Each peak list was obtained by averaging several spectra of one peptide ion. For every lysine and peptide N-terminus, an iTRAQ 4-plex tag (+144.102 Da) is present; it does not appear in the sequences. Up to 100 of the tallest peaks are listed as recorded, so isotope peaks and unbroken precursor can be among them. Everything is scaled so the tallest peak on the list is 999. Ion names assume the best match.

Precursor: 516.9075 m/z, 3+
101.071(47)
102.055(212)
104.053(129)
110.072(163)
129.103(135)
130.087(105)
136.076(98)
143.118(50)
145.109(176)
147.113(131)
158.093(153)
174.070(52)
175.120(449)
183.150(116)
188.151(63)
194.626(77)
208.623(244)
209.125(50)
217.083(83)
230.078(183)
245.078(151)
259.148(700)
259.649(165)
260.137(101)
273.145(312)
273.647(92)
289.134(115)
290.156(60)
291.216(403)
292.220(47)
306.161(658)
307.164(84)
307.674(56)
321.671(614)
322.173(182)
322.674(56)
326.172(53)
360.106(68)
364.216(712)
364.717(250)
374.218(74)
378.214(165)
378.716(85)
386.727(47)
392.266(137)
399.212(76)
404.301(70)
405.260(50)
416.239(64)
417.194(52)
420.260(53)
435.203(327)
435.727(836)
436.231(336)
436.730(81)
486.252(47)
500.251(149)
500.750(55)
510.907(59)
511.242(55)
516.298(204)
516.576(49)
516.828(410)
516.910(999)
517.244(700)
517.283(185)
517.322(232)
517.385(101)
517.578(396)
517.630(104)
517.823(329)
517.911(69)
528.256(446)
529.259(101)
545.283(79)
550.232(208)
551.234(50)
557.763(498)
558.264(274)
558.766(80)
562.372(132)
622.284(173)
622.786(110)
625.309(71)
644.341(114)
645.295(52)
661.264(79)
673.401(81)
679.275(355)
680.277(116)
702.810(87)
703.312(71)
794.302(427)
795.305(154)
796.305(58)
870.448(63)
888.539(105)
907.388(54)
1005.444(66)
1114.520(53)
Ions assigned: y1 +R = 175.120 | y2 +M = 306.161 | y3 +E = 435.203 | y4 +D = 550.232 | y5 +E = 679.275 | y6 +D = 794.302 | y7 +I = 907.388 | y10 2+ +REP = 645.295 | b1 +D = 260.137 | b2 +R = 416.239 | b2 2+ = 208.623 | b3 +E = 545.283 | b3 2+ = 273.145 | b4 2+ +P = 321.671 | b5 2+ +I = 378.214 | b6 +D = 870.448 | b6 2+ = 435.727 | b7 2+ +E = 500.251 | b8 +D = 1114.520 | b8 2+ = 557.763 | b9 2+ +E = 622.284 | y1-NH3 = 158.093 | y2-NH3 = 289.134 | y3-H2O = 417.194 | y5-H2O = 661.264 | b2-NH3 = 399.212 | b3-NH3 = 528.256 | b4-NH3 = 625.309 | prec-H2O 3+ = 510.907 | prec 3+ = 516.910 | int. DE-CO = 217.083 | int. DE = 245.078 | int. PID = 326.172 | int. DED = 360.106 | imm(E) = 102.055 | imm(M) = 104.053 | whole tag = 145.109 | b2 2+ 13C = 209.125 | b3 2+ 13C = 273.647 | y2 13C = 307.164 | b4 2+ 13C = 322.173 | b4 2+ 13C2 = 322.674 | b5 2+ 13C = 378.716 | b6 2+ 13C = 436.231 | b6 2+ 13C2 = 436.730 | b7 2+ 13C = 500.750 | prec-H2O 3+ 13C = 511.242 | prec 3+ 13C = 517.244 | b3-NH3 13C = 529.259 | y4 13C = 551.234 | b8 2+ 13C = 558.264 | b8 2+ 13C2 = 558.766 | b9 2+ 13C = 622.786 | y5 13C = 680.277 | y6 13C = 795.305 | y6 13C2 = 796.305
Match: DREPIDEDEMR (almost certain, 99%)
Share of listed intensity explained: 63% | Cleavages seen: 10 of 10 | Stretches of unproven order: none

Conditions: Material from Plasmodium falciparum was analysed. Fragmentation technique: HCD.